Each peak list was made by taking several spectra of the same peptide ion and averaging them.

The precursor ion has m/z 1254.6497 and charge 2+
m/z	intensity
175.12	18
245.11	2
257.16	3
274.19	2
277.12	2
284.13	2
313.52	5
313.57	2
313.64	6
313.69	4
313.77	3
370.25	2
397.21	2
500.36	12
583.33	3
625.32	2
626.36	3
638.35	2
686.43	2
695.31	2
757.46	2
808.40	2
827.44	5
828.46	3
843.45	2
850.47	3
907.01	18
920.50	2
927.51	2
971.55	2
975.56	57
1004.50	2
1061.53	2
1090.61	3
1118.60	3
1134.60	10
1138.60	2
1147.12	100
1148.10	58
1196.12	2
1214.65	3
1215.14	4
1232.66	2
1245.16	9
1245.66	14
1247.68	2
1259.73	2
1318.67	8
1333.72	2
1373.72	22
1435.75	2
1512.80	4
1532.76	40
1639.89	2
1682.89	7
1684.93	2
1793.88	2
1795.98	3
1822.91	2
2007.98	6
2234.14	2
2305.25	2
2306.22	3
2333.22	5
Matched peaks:
y1 175.12
y2-NH3 257.16
y2 274.19
y3-NH3 370.25
y4 500.36
y6 686.43
b6 695.31
y7 757.46
b7 808.40
y9 975.56
b19^2 1061.53
y10 1090.61
b10-NH3 1118.60
y20-H2O^2 1138.60
y21-H2O^2 1196.12
b11-H2O 1214.65
b11 1232.66
precursor-H2O^2 1245.66
y12 1373.72
y13-H2O 1512.80
y15-H2O 1682.89
y16-H2O 1795.98
b16 1822.91
Assignment: VDGFFEIGLR[+0.9840]PWDFAAGELLVR - near certain, 99%
Formula: C119H174N28O32
Calculated mass: 2507.2849 Da
Intensity explained: 34%
Cleavages seen: 12 of 21
Protein: Nus factor SuhB (suhB, P0ADG4)
Protein's organism: Escherichia coli
Order not fixed by the main ion series: V1-E6, G8-R10, F14-A15, G17-E18

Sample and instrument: The sample was prepared from Escherichia coli. Fragmented using HCD.